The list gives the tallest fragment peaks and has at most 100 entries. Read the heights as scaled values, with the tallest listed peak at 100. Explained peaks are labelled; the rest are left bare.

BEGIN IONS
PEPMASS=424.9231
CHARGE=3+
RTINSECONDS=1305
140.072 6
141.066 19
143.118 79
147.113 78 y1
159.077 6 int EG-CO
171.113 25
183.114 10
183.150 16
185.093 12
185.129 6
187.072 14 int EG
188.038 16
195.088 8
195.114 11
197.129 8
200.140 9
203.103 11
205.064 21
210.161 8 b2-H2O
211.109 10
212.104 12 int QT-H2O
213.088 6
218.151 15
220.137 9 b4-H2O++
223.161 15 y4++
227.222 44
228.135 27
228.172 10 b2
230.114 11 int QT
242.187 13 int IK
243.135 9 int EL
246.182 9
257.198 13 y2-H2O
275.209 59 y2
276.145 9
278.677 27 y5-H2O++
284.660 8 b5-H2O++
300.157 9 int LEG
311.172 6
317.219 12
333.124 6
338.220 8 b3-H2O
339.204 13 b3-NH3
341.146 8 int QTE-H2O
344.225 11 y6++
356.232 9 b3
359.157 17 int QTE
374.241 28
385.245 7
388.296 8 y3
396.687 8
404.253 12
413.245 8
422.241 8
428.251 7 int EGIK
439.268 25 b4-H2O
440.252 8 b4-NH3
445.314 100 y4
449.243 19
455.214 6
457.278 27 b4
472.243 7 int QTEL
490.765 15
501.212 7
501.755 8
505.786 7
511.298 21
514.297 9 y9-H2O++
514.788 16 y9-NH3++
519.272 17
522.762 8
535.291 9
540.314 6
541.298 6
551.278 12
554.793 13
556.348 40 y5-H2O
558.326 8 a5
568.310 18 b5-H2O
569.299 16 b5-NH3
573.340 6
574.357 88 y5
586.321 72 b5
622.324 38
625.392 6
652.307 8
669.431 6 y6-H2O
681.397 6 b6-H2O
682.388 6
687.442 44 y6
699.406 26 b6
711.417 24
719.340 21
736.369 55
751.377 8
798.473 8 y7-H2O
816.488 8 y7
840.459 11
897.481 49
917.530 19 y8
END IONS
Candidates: {"KVQTELEGIKK": 0.99}
Modified residues: none; Formula: C56H101N15O18; Calculated mass: 1271.7449 Da
Apparently also in the isolation window: VAGM[Oxidation]GESLHGAVK (3+), giving 171.113 -> b2, 228.135 -> b3, 246.182 -> y2, 317.219 -> y3, 374.241 -> y4, 511.298 -> y5, 711.417 -> y7, 840.459 -> y8, 897.481 -> y9

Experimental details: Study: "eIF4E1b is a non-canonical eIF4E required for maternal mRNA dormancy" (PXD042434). The sample was obtained from Danio rerio. The study asks how the germline-specific cap-binding protein eIF4E1b stores and represses maternal mRNAs in zebrafish. Interaction partners were identified by anti-GFP immunoprecipitation with mass spectrometry from oocytes and embryos expressing GFP-tagged eIF4E1b or eIF4E1c, with wild-type lysates as bead controls. TMT proteomics of embryo stages and proteomics of mutant gonads were also performed. The protease used was trypsin. Fragment ions were generated by HCD.